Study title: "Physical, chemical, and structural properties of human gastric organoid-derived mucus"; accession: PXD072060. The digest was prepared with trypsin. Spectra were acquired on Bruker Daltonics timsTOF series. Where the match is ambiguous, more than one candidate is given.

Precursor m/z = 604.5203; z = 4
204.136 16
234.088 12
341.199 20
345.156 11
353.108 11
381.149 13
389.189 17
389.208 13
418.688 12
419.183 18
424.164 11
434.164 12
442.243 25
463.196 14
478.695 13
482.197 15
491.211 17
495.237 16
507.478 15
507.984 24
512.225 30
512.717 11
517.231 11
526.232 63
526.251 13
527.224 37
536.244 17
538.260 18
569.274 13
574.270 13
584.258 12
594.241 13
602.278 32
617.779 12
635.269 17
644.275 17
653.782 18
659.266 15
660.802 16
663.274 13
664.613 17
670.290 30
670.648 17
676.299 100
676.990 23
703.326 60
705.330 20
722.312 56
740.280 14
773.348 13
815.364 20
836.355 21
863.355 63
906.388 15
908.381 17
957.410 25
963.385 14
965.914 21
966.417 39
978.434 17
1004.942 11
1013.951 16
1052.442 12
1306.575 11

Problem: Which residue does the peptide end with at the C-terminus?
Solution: K (lysine).

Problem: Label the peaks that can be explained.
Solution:
204.14: y2+
341.20: y3+
389.19: b4+
442.24: y4+
584.26: y5-H2O+
602.28: y5+
653.78: y12++
676.30: y19+++
703.33: y6+
722.31: y13++
815.36: y15++
863.36: y7+
1004.94: y19-H2O++
1013.95: y19++
1306.58: y12+

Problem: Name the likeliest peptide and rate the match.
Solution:
  GSMIPNGESVHDSGAIC[Carbamidomethyl]TC[Carbamidomethyl]THGK (99%)

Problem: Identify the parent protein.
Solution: Mucin-5AC (MUC5AC, P98088, Homo sapiens), residues 767 to 789.

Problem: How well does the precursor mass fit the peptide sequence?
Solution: Error +4.5 ppm vs. calculated m/z 604.5176.

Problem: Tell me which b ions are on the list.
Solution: b4.

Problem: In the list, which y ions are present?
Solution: y2, y3, y4, y5, y6, y7, y12, y13, y15 and y19.